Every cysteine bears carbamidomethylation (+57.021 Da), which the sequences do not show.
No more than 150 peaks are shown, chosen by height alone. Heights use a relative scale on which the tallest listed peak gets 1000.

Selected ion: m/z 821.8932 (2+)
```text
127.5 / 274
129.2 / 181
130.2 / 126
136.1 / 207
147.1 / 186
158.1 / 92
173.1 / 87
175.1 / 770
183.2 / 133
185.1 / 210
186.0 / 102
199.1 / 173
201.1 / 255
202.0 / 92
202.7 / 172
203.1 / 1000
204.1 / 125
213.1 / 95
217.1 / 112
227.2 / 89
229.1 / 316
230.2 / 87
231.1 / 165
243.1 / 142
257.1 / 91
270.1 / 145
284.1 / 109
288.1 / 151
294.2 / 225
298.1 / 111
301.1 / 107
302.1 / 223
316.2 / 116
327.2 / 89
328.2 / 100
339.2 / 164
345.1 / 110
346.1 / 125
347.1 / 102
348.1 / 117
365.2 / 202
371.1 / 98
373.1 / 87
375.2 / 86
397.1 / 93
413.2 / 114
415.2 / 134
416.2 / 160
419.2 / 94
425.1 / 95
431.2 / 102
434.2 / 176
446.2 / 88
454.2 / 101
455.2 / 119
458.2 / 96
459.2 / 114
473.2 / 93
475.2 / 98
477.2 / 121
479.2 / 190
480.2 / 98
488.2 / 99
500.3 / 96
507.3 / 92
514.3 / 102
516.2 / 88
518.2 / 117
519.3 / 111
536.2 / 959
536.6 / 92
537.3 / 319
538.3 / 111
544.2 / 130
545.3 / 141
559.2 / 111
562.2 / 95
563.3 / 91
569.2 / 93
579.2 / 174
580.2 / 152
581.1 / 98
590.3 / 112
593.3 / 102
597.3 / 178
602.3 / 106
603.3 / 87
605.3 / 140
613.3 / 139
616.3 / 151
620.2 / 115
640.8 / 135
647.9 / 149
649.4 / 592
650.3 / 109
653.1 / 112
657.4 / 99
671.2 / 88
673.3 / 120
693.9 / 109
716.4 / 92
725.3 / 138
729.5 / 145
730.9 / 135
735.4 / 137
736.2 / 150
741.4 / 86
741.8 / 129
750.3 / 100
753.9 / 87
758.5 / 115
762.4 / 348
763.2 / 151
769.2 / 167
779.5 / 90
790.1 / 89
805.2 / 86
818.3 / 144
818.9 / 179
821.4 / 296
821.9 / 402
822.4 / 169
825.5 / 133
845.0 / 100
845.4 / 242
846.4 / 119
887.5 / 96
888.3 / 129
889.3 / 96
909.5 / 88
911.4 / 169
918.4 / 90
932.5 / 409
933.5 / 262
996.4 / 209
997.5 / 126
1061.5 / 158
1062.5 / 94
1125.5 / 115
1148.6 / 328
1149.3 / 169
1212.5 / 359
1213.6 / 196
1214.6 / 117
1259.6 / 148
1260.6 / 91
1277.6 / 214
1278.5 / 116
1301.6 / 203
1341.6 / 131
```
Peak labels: y1 147.1, a2 175.1, b2-H2O 185.1, b2 203.1, b3-H2O 284.1, y2 294.2, b3 302.1, y3 365.2, b4-H2O 413.2, b4 431.2, y4 479.2, b5 518.2, y5 536.2, y6 649.4, y6+i 650.3, y7 762.4, y8 909.5, y9 996.4, y9+i 997.5, y10 1125.5, y11 1212.5, y11+i 1213.6, y12 1341.6
ID: AMVESESM(+15.99)LLGNAFK (confidence 99%)
Modified residues: oxidation on M8 | Formula: C70H115N17O24S2 | Monoisotopic mass: 1641.7742 Da | Precursor mass error: -1.4 ppm | Explained intensity: 28% | Protein match: Polyribonucleotide nucleotidyltransferase (pnp, Q115K2) | Protein positions: 292-306 | Taxon: Trichodesmium erythraeum | Observed mass: 1641.772 Da

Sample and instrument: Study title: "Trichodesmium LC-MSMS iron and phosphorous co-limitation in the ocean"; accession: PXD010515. Biological source: Trichodesmium erythraeum IMS101. Experimental condition: strain: IMS101. Proteins were digested with trypsin. The peptides were measured on Orbitrap Fusion. MS2 resolution: low (0.5 m/z tolerance).